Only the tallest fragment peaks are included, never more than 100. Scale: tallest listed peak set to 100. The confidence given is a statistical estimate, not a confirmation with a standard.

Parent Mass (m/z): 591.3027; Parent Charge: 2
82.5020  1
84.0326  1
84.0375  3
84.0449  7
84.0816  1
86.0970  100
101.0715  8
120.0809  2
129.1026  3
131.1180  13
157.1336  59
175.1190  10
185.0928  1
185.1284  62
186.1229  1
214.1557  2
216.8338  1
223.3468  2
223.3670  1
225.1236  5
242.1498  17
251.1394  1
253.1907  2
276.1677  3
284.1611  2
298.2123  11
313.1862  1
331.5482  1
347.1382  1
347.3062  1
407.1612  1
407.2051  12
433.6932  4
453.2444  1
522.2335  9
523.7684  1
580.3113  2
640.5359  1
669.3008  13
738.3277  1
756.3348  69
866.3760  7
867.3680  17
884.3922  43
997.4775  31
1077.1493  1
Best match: ALLQSFDMTR, 99%
Modified residues: none | Monoisotopic mass: 1180.5910 Da | Precursor mass error: -0.2 ppm | Matched intensity: 90% | Bonds covered: 8 of 9 | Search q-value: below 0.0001 | From protein: Putative NAD-dependent alcohol dehydrogenase (NVIE_008530, A0A060HHN2) | Residues: 246-255 | Order not shown by the fragments: A1-L2
Annotated peaks:
* 86.0970 = imm L/I
* 756.3348 = y6
* 185.1284 = b2
* 157.1336 = a2
* 884.3922 = y7
* 997.4775 = y8
* 242.1498 = int. LQ
* 867.3680 = y7-NH3
* 669.3008 = y5
* 407.2051 = y3
* 298.2123 = b3
* 175.1190 = y1
* 522.2335 = y4
* 101.0715 = imm Q
* 866.3760 = y7-H2O
* 84.0449 = imm Q-NH3
* 433.6932 = y7-H2O^2
* 276.1677 = y2
* 120.0809 = imm F
* 214.1557 = int. LQ-CO
* 738.3277 = y6-H2O

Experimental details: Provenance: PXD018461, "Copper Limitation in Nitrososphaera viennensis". organism=Nitrososphaera viennensis EN76. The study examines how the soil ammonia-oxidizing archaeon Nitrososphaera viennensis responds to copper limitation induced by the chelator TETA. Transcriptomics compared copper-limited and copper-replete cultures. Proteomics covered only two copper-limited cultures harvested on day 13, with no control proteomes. The sample: strain: EN76; material: cells; treatment: copper limitation (TETA chelator); time: 13 days; extract: TRIzol protein extract. Digestion: trypsin. The instrument in this experiment was Q Exactive Plus. Charge deconvolution was applied to those fragments whose charge was readable.